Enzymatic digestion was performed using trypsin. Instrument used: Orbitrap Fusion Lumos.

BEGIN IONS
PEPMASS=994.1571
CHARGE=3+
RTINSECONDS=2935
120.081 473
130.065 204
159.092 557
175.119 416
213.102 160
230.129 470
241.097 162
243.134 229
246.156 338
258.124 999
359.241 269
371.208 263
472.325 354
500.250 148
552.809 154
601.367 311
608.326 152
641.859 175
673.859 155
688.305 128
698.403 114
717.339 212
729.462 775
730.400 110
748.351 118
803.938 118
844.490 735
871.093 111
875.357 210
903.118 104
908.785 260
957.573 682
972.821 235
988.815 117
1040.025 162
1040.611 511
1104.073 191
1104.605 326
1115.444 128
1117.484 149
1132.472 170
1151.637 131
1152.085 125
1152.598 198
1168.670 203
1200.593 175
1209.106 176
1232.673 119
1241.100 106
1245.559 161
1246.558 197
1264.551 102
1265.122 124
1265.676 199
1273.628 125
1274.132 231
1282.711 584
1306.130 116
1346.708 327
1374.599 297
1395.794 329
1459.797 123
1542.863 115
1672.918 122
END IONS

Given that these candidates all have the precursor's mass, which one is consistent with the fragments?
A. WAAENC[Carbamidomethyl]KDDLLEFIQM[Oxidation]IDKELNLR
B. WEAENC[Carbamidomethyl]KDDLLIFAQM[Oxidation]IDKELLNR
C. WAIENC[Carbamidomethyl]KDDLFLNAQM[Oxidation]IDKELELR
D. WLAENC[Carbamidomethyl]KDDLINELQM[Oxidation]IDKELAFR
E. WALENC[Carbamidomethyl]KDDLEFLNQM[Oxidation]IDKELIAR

E
Matches among the b and y ions: 2 for A, 5 for B, 9 for C, 8 for D and 25 for E.

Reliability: near certain, 99%
Fragment matches: 175.119 -> y1 | 246.156 -> y2 | 359.241 -> y3 | 472.325 -> y4 | 601.367 -> y5 | 729.462 -> y6 | 844.490 -> y7 | 957.573 -> y8 | 1104.605 -> y9 | 552.809 -> y9++ | 1232.673 -> y10 | 1346.708 -> y11 | 673.859 -> y11++ | 1459.797 -> y12 | 730.400 -> y12++ | 803.938 -> y13++ | 1040.025 -> y17++ | 1104.073 -> y18++ | 1241.100 -> y20++ | 258.124 -> b2 | 371.208 -> b3 | 500.250 -> b4 | 1132.472 -> b9 | 1245.559 -> b10 | 1374.599 -> b11 | 1040.611 -> y9-CH4SO | 1168.670 -> y10-CH4SO | 608.326 -> y10-NH3++ | 1282.711 -> y11-CH4SO | 641.859 -> y11-CH4SO++ | 1395.794 -> y12-CH4SO | 698.403 -> y12-CH4SO++ | 1542.863 -> y13-CH4SO | 1209.106 -> y20-CH4SO++ | 1115.444 -> b9-NH3 | 1246.558 -> b20-NH3++ | 230.129 -> a2 | 972.821 -> p-CH4SO+++ | 243.134 -> int(LE) | 120.081 -> immonium F | 159.092 -> immonium W